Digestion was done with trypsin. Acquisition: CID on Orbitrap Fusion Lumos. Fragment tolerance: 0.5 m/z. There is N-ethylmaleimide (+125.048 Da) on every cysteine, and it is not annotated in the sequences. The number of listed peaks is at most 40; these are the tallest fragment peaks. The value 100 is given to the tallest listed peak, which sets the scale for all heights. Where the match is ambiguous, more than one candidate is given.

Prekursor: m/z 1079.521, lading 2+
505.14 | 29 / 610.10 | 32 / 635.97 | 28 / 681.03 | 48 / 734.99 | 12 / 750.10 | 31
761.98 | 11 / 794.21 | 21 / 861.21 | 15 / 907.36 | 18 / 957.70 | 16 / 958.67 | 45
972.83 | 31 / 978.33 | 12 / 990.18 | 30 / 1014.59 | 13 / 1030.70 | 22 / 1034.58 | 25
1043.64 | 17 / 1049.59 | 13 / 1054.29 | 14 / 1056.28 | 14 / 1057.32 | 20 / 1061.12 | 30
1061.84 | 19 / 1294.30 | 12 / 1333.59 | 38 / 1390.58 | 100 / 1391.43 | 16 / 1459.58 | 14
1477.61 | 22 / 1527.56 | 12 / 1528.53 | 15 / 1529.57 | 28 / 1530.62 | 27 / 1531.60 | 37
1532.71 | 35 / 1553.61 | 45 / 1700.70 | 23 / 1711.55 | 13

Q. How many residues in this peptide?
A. It has 20 residues.

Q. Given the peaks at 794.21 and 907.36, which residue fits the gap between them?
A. Observed 113.15, residue mass 113.08, matched to leucine or isoleucine (L/I).

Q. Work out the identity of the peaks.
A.
mz,ion
610.10,y5
681.03,y6 +A
794.21,y7 +I
907.36,y8 +L
978.33,y9 +A
1333.59,y12 +PEE
1390.58,y13 +G
1553.61,y14 +Y
1700.70,y15 +F
1477.61,b14
750.10,b7-H2O
1459.58,b14-H2O
1391.43,y13 isotope

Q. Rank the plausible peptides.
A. GEGLTFYGPEEALIAYNEGK (confident)

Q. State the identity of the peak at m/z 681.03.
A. The m/z 681.03 peak is y6, meaning the last 6 residues (AYNEGK), charge 1+.